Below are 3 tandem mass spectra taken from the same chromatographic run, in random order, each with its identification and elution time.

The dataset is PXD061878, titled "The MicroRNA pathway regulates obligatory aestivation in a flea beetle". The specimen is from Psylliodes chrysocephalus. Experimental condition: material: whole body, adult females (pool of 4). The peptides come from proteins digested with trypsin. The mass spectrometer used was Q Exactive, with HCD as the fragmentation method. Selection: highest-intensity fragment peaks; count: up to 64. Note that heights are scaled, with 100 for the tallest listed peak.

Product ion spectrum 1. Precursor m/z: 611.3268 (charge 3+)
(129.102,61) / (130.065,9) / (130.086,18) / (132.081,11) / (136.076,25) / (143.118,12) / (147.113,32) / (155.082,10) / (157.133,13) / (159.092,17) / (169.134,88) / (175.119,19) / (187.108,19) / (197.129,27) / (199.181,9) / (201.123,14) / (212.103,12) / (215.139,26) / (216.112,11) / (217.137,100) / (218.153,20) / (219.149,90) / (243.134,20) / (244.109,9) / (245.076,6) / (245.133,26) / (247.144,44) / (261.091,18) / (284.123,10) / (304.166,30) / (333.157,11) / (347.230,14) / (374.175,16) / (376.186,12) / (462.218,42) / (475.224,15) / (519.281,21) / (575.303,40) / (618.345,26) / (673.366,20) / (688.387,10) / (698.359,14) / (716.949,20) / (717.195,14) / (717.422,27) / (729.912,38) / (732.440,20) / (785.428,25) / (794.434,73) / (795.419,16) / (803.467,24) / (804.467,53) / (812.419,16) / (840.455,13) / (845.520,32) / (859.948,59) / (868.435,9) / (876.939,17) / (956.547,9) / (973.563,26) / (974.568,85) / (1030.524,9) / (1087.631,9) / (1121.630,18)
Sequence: IMELEEELKVVGN(deam)SLK
P(correct): 95%
Peaks accounted for: y1-H2O at 129.102 | y1-NH3 at 130.086 | y1 at 147.113 | a2 at 217.137 | b2 at 245.133 | y3 at 347.230 | b3 at 374.175 | y5 at 519.281 | y6 at 618.345 | y12^2 at 673.366 | y7 at 717.422 | y13^2 at 729.912 | y14-H2O^2 at 785.428 | y14^2 at 794.434 | y8 at 845.520 | y15^2 at 859.948 | y10 at 1087.631
tR = 66.3 min

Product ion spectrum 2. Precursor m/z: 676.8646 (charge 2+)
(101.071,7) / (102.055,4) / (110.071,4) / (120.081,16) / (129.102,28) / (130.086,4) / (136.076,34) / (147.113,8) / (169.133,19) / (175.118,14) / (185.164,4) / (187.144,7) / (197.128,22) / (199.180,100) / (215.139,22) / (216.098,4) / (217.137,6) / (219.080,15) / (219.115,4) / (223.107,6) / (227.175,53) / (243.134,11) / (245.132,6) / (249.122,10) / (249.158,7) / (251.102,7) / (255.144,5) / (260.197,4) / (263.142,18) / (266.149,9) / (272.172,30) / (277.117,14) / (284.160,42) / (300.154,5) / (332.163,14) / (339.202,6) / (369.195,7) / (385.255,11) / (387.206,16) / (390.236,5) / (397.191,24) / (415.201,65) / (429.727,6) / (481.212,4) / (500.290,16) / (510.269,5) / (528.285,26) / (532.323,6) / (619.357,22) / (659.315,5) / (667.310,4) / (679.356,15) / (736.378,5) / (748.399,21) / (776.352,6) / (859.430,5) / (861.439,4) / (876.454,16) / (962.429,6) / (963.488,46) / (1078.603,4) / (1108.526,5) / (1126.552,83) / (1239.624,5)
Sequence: IIYSQESFLPR
P(correct): 99%
Peaks accounted for: Imm-Q at 101.071 | Imm-E at 102.055 | Imm-F at 120.081 | Imm-Y at 136.076 | y1 at 175.118 | a2 at 199.180 | internal-SQ at 216.098 | internal-YS-CO at 223.107 | b2 at 227.175 | internal-YS at 251.102 | y2-NH3 at 255.144 | y2 at 272.172 | y3 at 385.255 | b3 at 390.236 | y7-H2O^2 at 429.727 | y4 at 532.323 | y5 at 619.357 | y6 at 748.399 | y7-NH3 at 859.430 | y7 at 876.454 | y8 at 963.488 | y9 at 1126.552
tR = 46.2 min

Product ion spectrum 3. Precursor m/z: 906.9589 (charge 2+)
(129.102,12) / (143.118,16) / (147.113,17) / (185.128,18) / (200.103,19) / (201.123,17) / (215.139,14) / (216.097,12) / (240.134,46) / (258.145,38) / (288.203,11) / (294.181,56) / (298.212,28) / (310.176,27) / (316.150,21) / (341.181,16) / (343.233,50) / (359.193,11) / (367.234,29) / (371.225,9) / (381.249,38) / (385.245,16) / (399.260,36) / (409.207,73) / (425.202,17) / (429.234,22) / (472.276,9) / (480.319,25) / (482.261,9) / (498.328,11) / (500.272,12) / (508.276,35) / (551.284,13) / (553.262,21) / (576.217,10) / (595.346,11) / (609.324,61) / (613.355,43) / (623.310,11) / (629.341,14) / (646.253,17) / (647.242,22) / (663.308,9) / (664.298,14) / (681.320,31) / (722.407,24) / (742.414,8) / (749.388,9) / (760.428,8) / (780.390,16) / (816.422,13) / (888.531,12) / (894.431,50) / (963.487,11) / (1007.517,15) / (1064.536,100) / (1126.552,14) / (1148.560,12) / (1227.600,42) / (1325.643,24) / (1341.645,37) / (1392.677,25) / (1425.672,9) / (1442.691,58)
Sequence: LSGITNYGINVQQDYK
P(correct): 99%
Peaks accounted for: y1-H2O at 129.102 | y1 at 147.113 | b2 at 201.123 | b3-H2O at 240.134 | b3 at 258.145 | y2 at 310.176 | a4 at 343.233 | internal-SGIT at 359.193 | b4 at 371.225 | y3 at 425.202 | b5 at 472.276 | y4 at 553.262 | y5-H2O at 663.308 | y5-NH3 at 664.298 | y5 at 681.320 | b7 at 749.388 | y6 at 780.390 | y7 at 894.431 | y8 at 1007.517 | y9 at 1064.536 | y10 at 1227.600 | y11 at 1341.645 | y12-NH3 at 1425.672 | y12 at 1442.691
tR = 45.2 min